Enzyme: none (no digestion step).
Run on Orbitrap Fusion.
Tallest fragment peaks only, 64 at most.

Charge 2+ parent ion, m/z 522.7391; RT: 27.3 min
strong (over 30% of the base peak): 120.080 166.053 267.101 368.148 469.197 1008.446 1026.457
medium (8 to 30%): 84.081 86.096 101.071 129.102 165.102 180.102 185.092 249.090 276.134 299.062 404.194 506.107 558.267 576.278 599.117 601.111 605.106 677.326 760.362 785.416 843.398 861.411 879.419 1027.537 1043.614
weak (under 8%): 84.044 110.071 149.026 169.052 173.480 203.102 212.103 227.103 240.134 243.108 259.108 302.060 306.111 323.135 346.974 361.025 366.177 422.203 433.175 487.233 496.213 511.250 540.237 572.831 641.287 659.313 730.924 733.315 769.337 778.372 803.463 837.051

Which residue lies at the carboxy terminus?
Methionine (M)

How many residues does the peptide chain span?
9 residues long.

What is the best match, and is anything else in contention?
{"FQQTATTTM(ox)": "99%"}

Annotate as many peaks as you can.
84.044 Q-NH3 immonium | 101.071 Q immonium | 120.080 F immonium | 166.053 y1 | 203.102 y2-CH4SO | 249.090 y2-H2O | 259.108 b2-NH3 | 267.101 y2 | 276.134 b2 | 368.148 y3 | 404.194 b3 | 469.197 y4 | 487.233 b4-H2O | 540.237 y5 | 558.267 b5-H2O | 576.278 b5 | 641.287 y6 | 659.313 b6-H2O | 677.326 b6 | 760.362 b7-H2O | 769.337 y7 | 778.372 b7 | 861.411 b8-H2O | 879.419 b8

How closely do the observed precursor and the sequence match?
The calculated m/z comes out at 522.7370, for an error of +4.1 ppm.

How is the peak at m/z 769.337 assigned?
That's y7 at m/z 769.337, in other words the last 7 residues (QTATTTM), charge 1+.

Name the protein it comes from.
Transcriptional regulator QRICH1 (QRICH1, Q2TAL8), residues 45 to 53.

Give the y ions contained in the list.
y1, y2, y3, y4, y5, y6 and y7.